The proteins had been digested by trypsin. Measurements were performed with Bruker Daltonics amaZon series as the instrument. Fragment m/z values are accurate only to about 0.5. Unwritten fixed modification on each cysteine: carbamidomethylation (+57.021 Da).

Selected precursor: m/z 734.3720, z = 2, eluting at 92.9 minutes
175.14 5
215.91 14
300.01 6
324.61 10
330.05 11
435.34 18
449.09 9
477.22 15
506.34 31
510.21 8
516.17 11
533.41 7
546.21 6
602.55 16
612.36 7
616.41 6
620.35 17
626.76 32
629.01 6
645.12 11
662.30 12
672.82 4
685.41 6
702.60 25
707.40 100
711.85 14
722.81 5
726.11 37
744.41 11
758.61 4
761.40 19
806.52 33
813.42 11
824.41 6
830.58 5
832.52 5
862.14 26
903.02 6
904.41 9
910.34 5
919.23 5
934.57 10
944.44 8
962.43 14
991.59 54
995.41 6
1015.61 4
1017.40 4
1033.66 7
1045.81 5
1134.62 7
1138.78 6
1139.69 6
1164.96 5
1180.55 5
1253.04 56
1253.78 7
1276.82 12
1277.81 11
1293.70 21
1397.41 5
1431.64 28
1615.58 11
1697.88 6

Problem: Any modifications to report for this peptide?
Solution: Negative.

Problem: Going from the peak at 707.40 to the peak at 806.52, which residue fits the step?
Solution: The step is 99.12; valine (V) has residue mass 99.07 and matches it.

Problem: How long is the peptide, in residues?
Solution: Peptide length = 13 residues.

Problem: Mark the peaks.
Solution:
m/z 175.14: y1
m/z 435.34: y3
m/z 506.34: y4
m/z 620.35: y5
m/z 707.40: y6
m/z 806.52: y7
m/z 934.57: y8
m/z 991.59: y9
m/z 1138.78: y10
m/z 626.76: y11 2+
m/z 330.05: b3
m/z 477.22: b4
m/z 662.30: b6
m/z 761.40: b7
m/z 962.43: b9
m/z 1033.66: b10
m/z 1180.55: b11
m/z 1293.70: b12
m/z 516.17: b5-H2O
m/z 744.41: b7-NH3
m/z 944.44: b9-H2O
m/z 1015.61: b10-H2O
m/z 1139.69: y10 isotope

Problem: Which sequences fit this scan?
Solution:
1) SQNFGQVSNAFIR - very strong, 99%

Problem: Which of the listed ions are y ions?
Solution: y1, y3, y4, y5, y6, y7, y8, y9, y10 and y11.

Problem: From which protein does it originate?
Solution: TerD domain-containing protein (dnm_090450, A0A975GTG2), residues 119 to 131.

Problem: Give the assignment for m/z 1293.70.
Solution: m/z: 1293.70 | Ion: b12 | Description: the first 12 residues (SQNFGQVSNAFI), charge 1+